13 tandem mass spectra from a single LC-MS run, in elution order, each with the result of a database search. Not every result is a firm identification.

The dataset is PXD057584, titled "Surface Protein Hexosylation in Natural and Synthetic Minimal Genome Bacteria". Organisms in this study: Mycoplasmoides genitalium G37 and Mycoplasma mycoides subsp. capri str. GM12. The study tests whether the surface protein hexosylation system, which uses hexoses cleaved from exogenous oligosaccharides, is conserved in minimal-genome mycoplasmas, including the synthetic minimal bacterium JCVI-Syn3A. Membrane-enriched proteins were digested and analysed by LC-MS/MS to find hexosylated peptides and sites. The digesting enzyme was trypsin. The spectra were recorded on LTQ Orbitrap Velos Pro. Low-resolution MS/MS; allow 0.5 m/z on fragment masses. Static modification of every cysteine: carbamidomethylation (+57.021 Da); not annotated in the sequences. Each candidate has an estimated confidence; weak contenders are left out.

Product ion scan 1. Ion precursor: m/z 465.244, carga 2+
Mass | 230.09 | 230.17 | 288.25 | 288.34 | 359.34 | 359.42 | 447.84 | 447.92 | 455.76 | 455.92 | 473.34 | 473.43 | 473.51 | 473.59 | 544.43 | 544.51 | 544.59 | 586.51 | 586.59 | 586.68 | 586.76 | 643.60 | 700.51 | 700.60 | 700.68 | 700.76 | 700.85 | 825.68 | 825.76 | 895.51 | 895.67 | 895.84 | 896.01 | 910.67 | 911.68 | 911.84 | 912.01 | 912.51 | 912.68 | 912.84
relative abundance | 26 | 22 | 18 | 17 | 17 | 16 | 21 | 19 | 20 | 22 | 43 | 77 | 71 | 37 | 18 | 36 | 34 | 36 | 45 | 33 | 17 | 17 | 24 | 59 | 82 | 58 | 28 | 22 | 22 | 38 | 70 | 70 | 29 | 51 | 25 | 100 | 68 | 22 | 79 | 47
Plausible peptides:
- NDNLNALR (confidence 90%)
Fragment matches: 230.09 -> b2, 288.25 -> y2, 359.34 -> y3, 473.43 -> y4, 586.59 -> y5, 700.68 -> y6

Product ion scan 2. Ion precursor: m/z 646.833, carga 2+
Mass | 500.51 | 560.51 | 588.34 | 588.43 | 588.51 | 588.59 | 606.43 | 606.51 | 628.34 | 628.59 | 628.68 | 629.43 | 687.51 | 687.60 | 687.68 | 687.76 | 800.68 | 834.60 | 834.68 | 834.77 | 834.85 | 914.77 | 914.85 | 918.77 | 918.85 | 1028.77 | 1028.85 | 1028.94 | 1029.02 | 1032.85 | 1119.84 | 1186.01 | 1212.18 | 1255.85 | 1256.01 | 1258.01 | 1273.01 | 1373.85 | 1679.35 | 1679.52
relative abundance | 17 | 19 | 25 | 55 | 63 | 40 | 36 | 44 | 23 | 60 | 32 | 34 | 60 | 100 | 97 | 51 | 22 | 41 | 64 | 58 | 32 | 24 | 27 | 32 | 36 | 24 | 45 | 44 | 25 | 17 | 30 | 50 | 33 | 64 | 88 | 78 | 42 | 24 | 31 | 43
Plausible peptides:
- TYNNIVNNVNK (confidence 90%)
Fragment matches: 588.51 -> y5, 606.51 -> b5, 687.60 -> y6, 800.68 -> y7, 914.85 -> y8, 1028.85 -> y9, 1032.85 -> b9

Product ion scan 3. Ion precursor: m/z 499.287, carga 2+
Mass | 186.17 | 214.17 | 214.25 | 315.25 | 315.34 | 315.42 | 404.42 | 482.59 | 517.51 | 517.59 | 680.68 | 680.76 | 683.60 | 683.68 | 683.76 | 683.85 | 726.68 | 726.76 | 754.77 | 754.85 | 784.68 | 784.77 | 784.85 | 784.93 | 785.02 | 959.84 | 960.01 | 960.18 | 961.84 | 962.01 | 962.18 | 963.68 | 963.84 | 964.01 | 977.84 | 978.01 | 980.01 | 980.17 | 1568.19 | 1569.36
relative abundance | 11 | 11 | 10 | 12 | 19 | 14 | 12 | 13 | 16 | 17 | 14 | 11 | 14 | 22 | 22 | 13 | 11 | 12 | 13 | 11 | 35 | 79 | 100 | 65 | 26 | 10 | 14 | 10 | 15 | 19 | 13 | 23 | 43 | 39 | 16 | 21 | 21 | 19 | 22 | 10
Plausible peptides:
- NVNEIIAPK (confidence 90%)
Fragment matches: 214.17 -> b2, 315.34 -> y3, 683.76 -> b6, 726.76 -> a7, 754.77 -> b7, 784.85 -> y7

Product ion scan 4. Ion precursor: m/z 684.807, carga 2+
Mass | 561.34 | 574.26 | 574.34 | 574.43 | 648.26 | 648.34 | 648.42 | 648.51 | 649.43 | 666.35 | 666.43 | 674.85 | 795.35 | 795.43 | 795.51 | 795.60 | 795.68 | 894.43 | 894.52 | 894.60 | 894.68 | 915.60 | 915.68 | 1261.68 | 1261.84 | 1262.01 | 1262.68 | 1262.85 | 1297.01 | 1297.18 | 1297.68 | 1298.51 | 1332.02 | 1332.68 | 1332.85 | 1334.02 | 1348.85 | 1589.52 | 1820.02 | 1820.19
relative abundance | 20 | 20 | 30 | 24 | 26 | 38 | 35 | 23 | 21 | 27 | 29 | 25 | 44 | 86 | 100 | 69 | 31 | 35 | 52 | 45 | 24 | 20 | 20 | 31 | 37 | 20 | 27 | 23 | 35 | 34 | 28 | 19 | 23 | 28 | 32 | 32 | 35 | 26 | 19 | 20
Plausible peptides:
- MDDIVFSGNNEK (confidence 90%)
Fragment matches: 561.34 -> y5, 574.34 -> b5, 648.34 -> y6, 795.51 -> y7, 894.52 -> y8

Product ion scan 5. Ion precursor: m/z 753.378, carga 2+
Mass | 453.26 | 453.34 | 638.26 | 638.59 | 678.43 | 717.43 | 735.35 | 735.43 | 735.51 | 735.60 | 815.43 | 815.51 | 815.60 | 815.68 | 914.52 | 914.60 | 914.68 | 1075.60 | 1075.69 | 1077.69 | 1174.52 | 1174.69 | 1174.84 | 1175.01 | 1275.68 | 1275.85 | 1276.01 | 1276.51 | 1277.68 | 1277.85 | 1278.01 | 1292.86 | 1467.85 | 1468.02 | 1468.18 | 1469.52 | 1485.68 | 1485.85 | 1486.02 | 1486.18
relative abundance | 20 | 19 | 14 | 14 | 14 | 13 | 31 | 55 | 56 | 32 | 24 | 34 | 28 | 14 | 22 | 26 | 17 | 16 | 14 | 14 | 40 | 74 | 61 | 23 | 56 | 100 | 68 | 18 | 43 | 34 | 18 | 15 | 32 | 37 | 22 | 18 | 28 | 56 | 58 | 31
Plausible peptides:
- LDSYLVHSSDEIK (confidence 90%)
Fragment matches: 678.43 -> y6, 815.51 -> y7, 914.60 -> y8, 1277.68 -> y11

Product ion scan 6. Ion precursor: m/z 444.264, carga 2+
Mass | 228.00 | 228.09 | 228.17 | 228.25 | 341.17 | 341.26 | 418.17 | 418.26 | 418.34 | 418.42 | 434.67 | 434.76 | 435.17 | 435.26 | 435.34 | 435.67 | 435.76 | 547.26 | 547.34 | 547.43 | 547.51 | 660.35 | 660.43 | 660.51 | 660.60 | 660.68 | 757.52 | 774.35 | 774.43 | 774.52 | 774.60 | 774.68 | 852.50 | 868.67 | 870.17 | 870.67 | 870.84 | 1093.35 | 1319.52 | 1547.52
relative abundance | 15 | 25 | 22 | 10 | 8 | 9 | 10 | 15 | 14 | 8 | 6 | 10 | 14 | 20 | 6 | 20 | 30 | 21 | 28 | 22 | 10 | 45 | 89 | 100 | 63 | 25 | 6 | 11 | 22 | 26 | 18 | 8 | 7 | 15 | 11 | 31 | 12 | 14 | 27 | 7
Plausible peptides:
- INLESLAK (confidence 98%)
Fragment matches: 228.09 -> b2, 341.26 -> b3, 418.26 -> y4, 435.76 -> precursor-H2O++, 547.34 -> y5, 660.51 -> y6, 757.52 -> y7-NH3, 774.52 -> y7

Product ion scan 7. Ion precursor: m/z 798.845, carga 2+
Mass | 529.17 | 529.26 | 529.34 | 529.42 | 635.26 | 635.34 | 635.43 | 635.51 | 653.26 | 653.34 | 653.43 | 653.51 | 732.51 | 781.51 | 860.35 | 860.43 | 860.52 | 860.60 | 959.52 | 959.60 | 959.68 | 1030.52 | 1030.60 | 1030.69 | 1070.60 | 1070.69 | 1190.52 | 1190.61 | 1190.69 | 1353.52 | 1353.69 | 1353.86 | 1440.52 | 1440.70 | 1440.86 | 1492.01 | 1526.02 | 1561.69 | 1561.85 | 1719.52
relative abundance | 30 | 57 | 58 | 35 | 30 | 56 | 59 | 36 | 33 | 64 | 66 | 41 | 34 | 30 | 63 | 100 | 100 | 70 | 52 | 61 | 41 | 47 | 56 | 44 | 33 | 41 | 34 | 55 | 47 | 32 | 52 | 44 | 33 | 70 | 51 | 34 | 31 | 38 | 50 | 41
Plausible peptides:
- GVSYCAVCDGAFYK (confidence 90%)
Fragment matches: 860.43 -> y7, 959.60 -> y8, 1030.60 -> y9, 1190.61 -> y10, 1353.69 -> y11, 1440.70 -> y12

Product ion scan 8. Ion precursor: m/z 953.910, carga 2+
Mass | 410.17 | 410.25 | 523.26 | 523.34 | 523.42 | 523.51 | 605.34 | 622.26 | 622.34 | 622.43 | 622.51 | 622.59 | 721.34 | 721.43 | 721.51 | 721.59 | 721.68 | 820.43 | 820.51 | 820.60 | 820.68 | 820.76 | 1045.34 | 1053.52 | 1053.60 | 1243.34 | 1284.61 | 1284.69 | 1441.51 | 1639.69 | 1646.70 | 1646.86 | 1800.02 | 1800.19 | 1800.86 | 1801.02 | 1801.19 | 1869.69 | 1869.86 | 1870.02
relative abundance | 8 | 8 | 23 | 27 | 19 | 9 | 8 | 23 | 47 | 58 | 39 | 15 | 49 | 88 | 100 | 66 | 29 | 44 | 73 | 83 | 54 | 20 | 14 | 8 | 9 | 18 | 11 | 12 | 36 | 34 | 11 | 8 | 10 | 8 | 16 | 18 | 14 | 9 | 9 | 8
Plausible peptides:
- FICTTCASEWVCGTSK (confidence 60%)
Fragment matches: 605.34 -> b5-H2O, 820.43 -> y7-NH3, 1053.60 -> y9, 1284.69 -> y11, 1646.70 -> y14

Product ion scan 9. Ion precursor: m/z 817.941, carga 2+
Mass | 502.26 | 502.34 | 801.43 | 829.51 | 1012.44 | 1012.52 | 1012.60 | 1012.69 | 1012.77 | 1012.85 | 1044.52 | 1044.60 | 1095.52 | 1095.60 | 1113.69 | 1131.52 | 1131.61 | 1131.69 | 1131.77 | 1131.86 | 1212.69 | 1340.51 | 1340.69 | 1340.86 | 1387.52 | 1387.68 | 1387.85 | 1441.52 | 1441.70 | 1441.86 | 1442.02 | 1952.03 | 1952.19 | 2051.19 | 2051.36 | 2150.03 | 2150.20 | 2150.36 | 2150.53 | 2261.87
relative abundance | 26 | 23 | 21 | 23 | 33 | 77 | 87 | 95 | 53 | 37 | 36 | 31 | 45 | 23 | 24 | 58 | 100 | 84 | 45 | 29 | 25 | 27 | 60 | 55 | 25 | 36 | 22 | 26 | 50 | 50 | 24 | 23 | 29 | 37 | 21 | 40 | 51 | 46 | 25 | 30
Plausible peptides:
- VFGSISSQDIVNQLK (confidence 90%)
Fragment matches: 502.26 -> y4, 829.51 -> y7, 1044.52 -> y9, 1113.69 -> y10-H2O, 1131.61 -> y10

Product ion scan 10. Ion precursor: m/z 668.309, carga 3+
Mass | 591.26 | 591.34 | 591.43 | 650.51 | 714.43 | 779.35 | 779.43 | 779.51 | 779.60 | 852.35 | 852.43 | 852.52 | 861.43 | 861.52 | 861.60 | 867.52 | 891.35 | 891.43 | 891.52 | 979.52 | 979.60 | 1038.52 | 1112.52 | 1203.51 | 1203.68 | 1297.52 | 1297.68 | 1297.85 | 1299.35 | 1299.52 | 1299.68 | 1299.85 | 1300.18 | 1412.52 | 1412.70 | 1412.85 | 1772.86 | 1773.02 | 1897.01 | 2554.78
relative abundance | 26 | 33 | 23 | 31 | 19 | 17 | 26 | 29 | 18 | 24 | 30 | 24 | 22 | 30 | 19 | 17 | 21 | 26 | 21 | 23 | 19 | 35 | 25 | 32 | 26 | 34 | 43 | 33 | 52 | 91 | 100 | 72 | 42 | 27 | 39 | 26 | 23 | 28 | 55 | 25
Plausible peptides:
- LQDEQNYFINFSEEAR (confidence 90%)
Fragment matches: 591.34 -> y5, 852.43 -> y7, 891.43 -> b7, 1038.52 -> b8, 1112.52 -> y9, 1412.70 -> b11

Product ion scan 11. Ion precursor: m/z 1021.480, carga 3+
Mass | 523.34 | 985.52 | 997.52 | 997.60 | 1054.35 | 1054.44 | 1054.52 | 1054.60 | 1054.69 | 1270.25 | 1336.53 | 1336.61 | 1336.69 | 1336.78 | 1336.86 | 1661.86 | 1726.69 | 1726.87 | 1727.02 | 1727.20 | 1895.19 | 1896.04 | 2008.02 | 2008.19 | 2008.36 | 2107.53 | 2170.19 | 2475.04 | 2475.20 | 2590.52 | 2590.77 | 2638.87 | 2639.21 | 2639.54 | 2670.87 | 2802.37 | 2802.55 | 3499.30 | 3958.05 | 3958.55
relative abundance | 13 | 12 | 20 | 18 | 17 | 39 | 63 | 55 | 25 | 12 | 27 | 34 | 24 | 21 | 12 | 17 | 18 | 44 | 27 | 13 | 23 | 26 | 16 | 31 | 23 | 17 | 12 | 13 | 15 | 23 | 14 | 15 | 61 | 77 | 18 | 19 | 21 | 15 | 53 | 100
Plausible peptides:
- AIVTNDFMQTTNPDIYAIGDCAQVYNK (confidence 90%)
Fragment matches: 523.34 -> y4, 997.52 -> y8, 1054.52 -> y9, 1336.61 -> b12, 1661.86 -> b15, 1726.87 -> y15, 2639.54 -> b24, 2802.55 -> b25

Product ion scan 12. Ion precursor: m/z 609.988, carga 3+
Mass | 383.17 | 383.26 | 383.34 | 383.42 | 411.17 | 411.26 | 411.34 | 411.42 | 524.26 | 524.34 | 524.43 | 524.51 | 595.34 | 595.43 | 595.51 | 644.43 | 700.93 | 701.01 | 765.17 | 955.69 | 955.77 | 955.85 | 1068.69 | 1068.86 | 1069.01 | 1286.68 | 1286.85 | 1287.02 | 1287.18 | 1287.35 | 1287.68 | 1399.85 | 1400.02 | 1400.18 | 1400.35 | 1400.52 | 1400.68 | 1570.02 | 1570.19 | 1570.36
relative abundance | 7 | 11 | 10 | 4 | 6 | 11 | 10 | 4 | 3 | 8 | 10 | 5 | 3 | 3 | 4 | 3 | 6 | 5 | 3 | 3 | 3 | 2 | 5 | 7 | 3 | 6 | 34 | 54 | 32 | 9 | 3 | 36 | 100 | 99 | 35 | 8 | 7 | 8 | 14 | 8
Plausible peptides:
- EEGIIAFIDGDGLHITK (confidence 90%)
Fragment matches: 411.26 -> b4-H2O, 524.34 -> y15+++ or b5-H2O, 595.51 -> b6-H2O, 955.69 -> y9, 1068.86 -> y10, 1287.02 -> y12, 1400.02 -> y13, 1570.19 -> y15

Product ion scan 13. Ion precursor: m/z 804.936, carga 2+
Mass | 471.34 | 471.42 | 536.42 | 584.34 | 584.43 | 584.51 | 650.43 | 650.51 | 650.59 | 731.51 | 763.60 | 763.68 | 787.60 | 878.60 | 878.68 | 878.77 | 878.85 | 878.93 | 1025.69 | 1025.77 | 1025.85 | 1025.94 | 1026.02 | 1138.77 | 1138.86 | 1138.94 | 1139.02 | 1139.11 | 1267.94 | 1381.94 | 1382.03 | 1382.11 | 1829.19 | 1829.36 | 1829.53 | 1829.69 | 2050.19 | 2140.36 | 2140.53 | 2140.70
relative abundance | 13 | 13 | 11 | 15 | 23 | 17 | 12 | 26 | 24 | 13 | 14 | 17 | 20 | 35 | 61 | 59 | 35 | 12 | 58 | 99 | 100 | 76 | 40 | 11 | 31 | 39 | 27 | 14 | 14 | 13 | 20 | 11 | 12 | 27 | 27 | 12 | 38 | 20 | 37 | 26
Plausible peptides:
- INDQLFDINYLIK (confidence 90%)
Fragment matches: 471.42 -> b4, 536.42 -> y4, 584.43 -> b5, 650.51 -> y5, 731.51 -> b6, 763.68 -> y6, 878.68 -> y7, 1025.85 -> y8, 1138.94 -> y9, 1382.03 -> y11